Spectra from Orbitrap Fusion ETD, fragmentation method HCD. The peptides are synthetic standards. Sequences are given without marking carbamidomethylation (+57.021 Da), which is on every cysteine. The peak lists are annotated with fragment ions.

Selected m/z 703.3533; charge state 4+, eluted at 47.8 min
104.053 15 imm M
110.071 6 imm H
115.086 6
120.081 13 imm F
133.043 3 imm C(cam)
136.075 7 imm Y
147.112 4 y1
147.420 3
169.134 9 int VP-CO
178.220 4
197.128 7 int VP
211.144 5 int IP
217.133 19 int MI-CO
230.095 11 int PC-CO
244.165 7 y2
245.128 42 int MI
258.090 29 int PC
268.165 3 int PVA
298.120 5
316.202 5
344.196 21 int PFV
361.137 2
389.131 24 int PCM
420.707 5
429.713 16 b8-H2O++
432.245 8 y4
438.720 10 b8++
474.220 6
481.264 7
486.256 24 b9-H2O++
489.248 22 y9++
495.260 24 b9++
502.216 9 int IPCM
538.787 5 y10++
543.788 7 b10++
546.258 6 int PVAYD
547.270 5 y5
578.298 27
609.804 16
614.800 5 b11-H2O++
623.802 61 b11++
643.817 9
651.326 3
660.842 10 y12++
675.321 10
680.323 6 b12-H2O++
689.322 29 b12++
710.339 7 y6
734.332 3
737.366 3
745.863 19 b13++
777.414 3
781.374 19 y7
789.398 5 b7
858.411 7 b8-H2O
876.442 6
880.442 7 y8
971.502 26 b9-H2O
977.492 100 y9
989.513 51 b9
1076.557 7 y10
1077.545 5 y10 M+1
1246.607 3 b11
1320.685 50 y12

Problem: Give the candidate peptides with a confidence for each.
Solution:
* HSLHLNSSIPCMIPFVPVAYDTSPK, firm

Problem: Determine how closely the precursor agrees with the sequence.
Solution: The error is -3.2 ppm, given a calculated m/z of 703.3556.

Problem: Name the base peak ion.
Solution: The peak at m/z 977.492 belongs to y9, i.e. the last 9 residues (PVAYDTSPK), charge 1+.